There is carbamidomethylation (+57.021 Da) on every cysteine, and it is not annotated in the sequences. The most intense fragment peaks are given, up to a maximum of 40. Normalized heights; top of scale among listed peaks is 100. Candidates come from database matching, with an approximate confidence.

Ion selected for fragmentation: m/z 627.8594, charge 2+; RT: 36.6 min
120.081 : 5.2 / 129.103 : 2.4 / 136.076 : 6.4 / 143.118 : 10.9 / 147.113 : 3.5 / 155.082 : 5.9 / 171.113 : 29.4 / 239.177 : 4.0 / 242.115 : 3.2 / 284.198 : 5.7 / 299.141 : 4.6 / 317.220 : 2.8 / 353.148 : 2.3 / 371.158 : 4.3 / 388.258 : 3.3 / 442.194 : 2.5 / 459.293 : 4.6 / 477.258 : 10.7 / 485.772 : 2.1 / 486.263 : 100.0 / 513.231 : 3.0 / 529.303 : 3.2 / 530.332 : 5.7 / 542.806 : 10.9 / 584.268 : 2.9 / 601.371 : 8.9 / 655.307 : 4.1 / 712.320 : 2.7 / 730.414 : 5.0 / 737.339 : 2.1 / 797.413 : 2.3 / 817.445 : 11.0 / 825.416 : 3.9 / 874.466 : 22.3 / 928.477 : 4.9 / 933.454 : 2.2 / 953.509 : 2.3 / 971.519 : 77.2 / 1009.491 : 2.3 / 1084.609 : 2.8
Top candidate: AVIPGSQ[+0.9840]AAAAGLK
Confidence: 0.99
Modifications: deamidation on Q7
Formula: C55H95N15O18
Monoisotopic mass: 1253.6980 Da
Precursor mass error: +5.0 ppm
Protein: Rhophilin-1 (RHPN1, Q8TCX5)
Location: 537-550
Organism: Homo sapiens
Measured neutral mass: 1253.704 Da
Residues whose order the peaks leave open: A1-V2, G12-L13
Explained peaks:
120.081 : 5.2 (?) / 129.103 : 2.4 (y1-H2O) / 136.076 : 6.4 (?) / 143.118 : 10.9 (a2) / 147.113 : 3.5 (y1) / 155.082 : 5.9 (internal PG) / 171.113 : 29.4 (b2) / 239.177 : 4.0 (?) / 242.115 : 3.2 (internal PGS) / 284.198 : 5.7 (b3) / 299.141 : 4.6 (?) / 317.220 : 2.8 (y3) / 353.148 : 2.3 (?) / 371.158 : 4.3 (internal PGSQ[+0.9840]) / 388.258 : 3.3 (y4) / 442.194 : 2.5 (internal PGSQ[+0.9840]A) / 459.293 : 4.6 (y5) / 477.258 : 10.7 (y11-H2O 2+) / 485.772 : 2.1 (?) / 486.263 : 100.0 (y11 2+) / 513.231 : 3.0 (internal PGSQ[+0.9840]AA) / 529.303 : 3.2 (?) / 530.332 : 5.7 (y6) / 542.806 : 10.9 (y12 2+) / 584.268 : 2.9 (?) / 601.371 : 8.9 (y7) / 655.307 : 4.1 (?) / 712.320 : 2.7 (?) / 730.414 : 5.0 (y8) / 737.339 : 2.1 (?) / 797.413 : 2.3 (?) / 817.445 : 11.0 (y9) / 825.416 : 3.9 (?) / 874.466 : 22.3 (y10) / 928.477 : 4.9 (?) / 933.454 : 2.2 (?) / 953.509 : 2.3 (y11-H2O) / 971.519 : 77.2 (y11) / 1009.491 : 2.3 (?) / 1084.609 : 2.8 (y12)

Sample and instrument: Sample source (organism): Homo sapiens. Fragmentation by HCD.